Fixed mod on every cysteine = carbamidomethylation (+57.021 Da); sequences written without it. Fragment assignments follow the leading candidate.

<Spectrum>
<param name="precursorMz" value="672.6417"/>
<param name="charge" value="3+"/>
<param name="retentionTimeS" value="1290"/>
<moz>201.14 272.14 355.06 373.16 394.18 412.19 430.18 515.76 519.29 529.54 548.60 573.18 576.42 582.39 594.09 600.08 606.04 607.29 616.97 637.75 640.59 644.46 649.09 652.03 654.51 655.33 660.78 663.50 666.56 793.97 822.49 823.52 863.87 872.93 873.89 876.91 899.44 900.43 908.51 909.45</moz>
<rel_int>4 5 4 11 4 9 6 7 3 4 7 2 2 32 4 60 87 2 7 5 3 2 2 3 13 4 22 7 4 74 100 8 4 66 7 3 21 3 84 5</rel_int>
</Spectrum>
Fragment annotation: 519.29 y5+ | 515.76 y9++ | 573.18 y10++ +D | 616.97 y11++ +S | 793.97 y14++ +PEQ | 822.49 y15++ +G | 872.93 y16++ +T | 582.39 y16+++ | 908.51 y17++ +A | 606.04 y17+++ | 201.14 b2+ +SL | 272.14 b3+ +A | 373.16 b4+ +T | 430.18 b5+ +G | 412.19 b5-H2O+ | 899.44 y8-H2O+ or y17-H2O++
Peptide: SLATGPEQSDICHTGSEAR
Probability: 90%
Mods: only the fixed ones
Monoisotopic mass: 2014.9014 Da
Bonds covered: 8 of 18

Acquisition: The sample: run type: standard; material: synthetic tryptic peptide pool. Setup: Orbitrap Fusion ETD, CID. Expect fragment mass errors of up to 0.5 m/z. Sample: chemically synthesised peptides.